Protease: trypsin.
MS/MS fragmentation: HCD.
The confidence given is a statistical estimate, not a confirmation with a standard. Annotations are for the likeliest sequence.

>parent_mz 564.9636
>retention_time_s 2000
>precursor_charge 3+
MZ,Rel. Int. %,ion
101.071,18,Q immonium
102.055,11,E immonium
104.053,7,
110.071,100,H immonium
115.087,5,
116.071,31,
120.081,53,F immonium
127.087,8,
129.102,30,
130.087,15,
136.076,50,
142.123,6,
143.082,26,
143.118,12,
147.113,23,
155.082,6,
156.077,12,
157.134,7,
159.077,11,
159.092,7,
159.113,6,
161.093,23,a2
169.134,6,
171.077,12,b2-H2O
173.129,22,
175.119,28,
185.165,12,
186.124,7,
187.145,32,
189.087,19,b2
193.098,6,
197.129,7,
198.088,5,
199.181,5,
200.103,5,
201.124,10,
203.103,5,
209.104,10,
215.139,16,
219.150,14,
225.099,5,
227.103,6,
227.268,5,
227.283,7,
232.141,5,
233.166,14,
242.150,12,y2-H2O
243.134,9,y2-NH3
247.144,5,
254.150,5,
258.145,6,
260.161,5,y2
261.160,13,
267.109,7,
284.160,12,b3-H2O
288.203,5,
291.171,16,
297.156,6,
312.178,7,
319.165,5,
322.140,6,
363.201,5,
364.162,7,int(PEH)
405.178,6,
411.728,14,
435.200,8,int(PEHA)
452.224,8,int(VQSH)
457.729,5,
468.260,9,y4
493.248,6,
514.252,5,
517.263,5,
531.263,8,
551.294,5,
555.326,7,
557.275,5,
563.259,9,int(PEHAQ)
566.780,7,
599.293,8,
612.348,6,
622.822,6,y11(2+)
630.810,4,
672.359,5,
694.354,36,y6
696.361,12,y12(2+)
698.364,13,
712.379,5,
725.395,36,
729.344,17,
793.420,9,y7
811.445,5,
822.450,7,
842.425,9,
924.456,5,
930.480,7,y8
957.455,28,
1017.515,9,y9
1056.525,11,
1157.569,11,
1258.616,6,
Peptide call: STIFVQSHVPEHAQL (99%)
Chemical formula: C76H117N21O23 | Mass error: +3.5 ppm | Cleavages seen: 9 of 14 | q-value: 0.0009 | Observed mass: 1691.869 Da | Residues whose order the peaks leave open: S1-T2, V5-Q6, P10-E11, H12-A13, Q14-L15